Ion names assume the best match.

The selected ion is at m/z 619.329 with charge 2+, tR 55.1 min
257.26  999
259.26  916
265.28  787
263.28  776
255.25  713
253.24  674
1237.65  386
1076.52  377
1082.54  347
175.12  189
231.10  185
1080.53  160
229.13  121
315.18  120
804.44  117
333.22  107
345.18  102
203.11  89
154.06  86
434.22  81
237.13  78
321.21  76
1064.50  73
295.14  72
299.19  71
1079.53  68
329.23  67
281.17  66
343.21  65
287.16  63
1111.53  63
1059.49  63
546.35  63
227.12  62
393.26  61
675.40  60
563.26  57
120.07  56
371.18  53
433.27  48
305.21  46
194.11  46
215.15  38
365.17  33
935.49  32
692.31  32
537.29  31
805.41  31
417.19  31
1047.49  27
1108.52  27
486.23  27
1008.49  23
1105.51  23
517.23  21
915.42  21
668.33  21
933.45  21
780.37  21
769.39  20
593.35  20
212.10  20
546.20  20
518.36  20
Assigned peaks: 175.12 (y1), 305.21 (intact tag), 417.19 (y3-NH3), 433.27 (b1), 434.22 (y3), 518.36 (a2), 546.35 (b2), 563.26 (y4), 675.40 (b3), 692.31 (y5), 804.44 (b4), 935.49 (b5), 1237.65 (precursor)
Best match: (tmtpro)-QIEEMQR (90%)
Theoretical neutral mass: 1236.6457 Da | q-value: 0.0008

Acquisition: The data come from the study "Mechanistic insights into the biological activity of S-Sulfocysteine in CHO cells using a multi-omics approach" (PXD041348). The analysed material came from Cricetulus griseus. Recorded for this sample: run type: fraction series; strain: CHO-K1 GS; material: cells; extract: tryptic peptides, high pH reversed-phase fraction; fraction: fraction 1. Digest: trypsin. What were the spectra measured on? timsTOF Pro.